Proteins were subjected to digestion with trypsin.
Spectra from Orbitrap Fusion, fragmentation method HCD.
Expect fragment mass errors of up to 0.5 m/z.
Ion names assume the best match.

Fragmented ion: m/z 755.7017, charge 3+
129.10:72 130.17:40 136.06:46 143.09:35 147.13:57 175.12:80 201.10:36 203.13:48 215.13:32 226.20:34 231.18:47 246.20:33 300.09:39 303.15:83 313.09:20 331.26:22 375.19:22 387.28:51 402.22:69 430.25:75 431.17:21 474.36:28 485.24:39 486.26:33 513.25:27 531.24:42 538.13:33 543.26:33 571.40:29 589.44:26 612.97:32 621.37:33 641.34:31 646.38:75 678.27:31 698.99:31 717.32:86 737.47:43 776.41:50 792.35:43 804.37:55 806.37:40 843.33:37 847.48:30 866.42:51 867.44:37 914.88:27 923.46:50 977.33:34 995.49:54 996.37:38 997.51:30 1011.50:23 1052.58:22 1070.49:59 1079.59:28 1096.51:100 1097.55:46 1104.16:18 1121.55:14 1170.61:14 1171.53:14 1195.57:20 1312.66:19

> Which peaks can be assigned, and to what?
1096.51 y9+ | 303.15 a3+ | 175.12 a2+ | 430.25 b4+ | 129.10 y1-H2O+ | 1070.49 b9+ | 147.13 y1+ | 995.49 y8+ | 866.42 y7+ | 923.46 b8+ | 203.13 b2+ | 1097.55 y9+ isotope | 136.06 imm Y | 737.47 y6+ | 996.37 y8+ isotope | 246.20 y2+ | 612.97 y15+++ | 1079.59 y9-NH3+ | 589.44 y10-H2O++ | 375.19 y3+ | 1052.58 b9-H2O+ | 331.26 b3+ | 431.17 b4+ isotope | 1195.57 y10+ | 313.09 b3-H2O+

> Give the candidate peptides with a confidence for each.
TTQVKDYSFVTEENTFEVK
Confidence: very high

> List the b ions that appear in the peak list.
b2, b3, b4, b8 and b9.

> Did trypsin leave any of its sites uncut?
1: after K5.